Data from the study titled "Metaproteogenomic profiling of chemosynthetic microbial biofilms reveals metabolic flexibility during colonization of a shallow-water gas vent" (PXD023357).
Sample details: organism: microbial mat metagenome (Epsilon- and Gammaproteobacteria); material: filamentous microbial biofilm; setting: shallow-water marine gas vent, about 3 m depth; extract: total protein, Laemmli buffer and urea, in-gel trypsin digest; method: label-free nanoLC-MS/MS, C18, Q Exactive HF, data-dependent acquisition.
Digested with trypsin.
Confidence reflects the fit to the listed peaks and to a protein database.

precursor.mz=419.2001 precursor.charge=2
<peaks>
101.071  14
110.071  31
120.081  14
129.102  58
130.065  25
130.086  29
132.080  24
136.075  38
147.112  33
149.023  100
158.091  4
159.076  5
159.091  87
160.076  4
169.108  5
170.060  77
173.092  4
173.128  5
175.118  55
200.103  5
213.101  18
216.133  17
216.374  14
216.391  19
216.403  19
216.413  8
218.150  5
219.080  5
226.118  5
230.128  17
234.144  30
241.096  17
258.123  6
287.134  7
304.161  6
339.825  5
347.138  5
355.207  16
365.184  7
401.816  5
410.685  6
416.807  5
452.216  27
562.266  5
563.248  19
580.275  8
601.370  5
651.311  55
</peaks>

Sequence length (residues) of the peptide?
7 residues long.

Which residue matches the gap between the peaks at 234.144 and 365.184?
The gap is 131.040, which matches methionine (M), residue mass 131.040.

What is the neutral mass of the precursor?
836.386 Da, the result of (m/z minus 1.00728) times 2.

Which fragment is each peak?
147.112 y1, 234.144 y2, 365.184 y3, 452.216 y4, 580.275 y5, 651.311 y6, 258.123 b2, 129.102 y1-H2O, 130.086 y1-NH3, 216.133 y2-H2O, 562.266 y5-H2O, 563.248 y5-NH3, 230.128 a2, 410.685 p-NH3++, 287.134 internal AQS, 347.138 internal QSM, 101.071 imm Q, 159.091 imm W

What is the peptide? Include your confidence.
WAQSMSK
Assignment confidence: confident, 98%

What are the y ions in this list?
y1, y2, y3, y4, y5 and y6.

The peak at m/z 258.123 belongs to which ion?
Identity of m/z 258.123: b2 - the first 2 residues (WA), charge 1+.